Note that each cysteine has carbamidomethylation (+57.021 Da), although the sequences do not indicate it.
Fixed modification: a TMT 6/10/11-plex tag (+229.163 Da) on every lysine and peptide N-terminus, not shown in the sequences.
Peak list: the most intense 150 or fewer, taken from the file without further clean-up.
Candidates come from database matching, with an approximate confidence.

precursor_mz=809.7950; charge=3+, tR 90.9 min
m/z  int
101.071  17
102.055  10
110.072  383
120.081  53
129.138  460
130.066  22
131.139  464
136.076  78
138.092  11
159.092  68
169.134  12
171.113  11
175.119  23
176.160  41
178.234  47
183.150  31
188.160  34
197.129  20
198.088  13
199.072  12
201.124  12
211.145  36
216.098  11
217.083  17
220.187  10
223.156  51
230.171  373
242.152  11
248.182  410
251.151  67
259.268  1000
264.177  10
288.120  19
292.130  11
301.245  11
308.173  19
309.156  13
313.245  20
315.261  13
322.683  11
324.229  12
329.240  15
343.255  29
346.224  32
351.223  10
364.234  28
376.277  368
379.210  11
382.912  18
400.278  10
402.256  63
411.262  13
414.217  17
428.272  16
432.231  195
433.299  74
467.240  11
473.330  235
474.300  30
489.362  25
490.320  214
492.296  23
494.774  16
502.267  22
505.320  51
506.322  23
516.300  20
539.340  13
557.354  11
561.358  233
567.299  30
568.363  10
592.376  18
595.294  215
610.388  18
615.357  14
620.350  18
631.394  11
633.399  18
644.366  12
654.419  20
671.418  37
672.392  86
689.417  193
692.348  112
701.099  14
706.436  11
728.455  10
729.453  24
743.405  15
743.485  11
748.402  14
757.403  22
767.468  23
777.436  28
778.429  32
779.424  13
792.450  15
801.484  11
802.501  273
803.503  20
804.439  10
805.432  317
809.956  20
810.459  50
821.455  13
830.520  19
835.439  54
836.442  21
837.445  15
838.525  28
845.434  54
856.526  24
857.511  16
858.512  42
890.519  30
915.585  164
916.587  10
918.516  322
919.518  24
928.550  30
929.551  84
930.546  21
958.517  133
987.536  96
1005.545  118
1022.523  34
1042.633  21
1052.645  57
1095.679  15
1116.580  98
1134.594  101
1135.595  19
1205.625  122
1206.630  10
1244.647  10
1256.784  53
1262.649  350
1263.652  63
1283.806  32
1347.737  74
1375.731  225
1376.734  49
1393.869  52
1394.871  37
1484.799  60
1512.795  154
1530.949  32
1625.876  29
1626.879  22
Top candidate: SDYPLLSEAGLHLLQAGGK, 0.99
Chemical formula: C104[13C]8H181N25[15N]2O32 | Calculated monoisotopic mass: 2426.3575 Da | Error: +2.3 ppm | Share of listed intensity explained: 64% | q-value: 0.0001 | Source protein: Heptaprenyl diphosphate synthase component 2 (hepT, P31114) | Location: 55-73 | Protein's organism: Bacillus subtilis | Residues whose order the peaks leave open: S1-D2
Interpreted peaks:
reporter ion: 131.139
reporter ion: 129.138
imm(H): 110.072
intact tag: 230.171
y1: 376.277
b10: 1262.649
b6: 918.516
b5: 805.432
y6: 802.501
y4: 561.358
b11: 1375.731
b3: 595.294
y3: 490.320
b2: 432.231
y5: 689.417
y7: 915.585
b12: 1512.795
b9: 1205.625
b7: 1005.545
b4: 692.348
b8: 1134.594
b8-H2O: 1116.580
b7-H2O: 987.536
y5-NH3: 672.392
imm(Y): 136.076
a11: 1347.737
y2: 433.299
internal LH: 251.151
b10 iso1: 1263.652
a12: 1484.799
y8: 1052.645
internal LH-CO: 223.156
b11 iso1: 1376.734
internal PL: 211.145
internal PL-CO: 183.150
a6: 890.519
a3: 567.299
b13: 1625.876
internal LHL: 364.234
a5: 777.436
b6 iso1: 919.518
internal HLLQ: 492.296
b13 iso1: 1626.879
y6 iso1: 803.503
b8 iso1: 1135.595
internal SEA: 288.120
internal GLH: 308.173
internal SE: 217.083
b2-H2O: 414.217
imm(Q): 101.071
internal PLLS: 411.262
internal LS: 201.124
internal SE-H2O: 199.072
internal PLL: 324.229
internal GL: 171.113
internal AGLH: 379.210
internal LQ: 242.152
y7 iso1: 916.587
b9 iso1: 1206.630
b13-H2O(2+): 804.439
imm(E): 102.055
b10-H2O: 1244.647
Probably mixed in: IGLGTWAIGGTM[Oxidation]WGGTDEK, charge 3, m/z 808.76; its peaks: b2 400.278, y2 505.320, y3 620.350, y6 835.439, b6 857.511, b7 928.550

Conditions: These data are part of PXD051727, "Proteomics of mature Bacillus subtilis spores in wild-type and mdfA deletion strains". The material is from Bacillus subtilis PY79. Sample details: strain: PY79; material: mature spores; extract: high pH reversed-phase peptide fraction; fraction: 6. Cleavage enzyme: trypsin. The instrument was Orbitrap Fusion.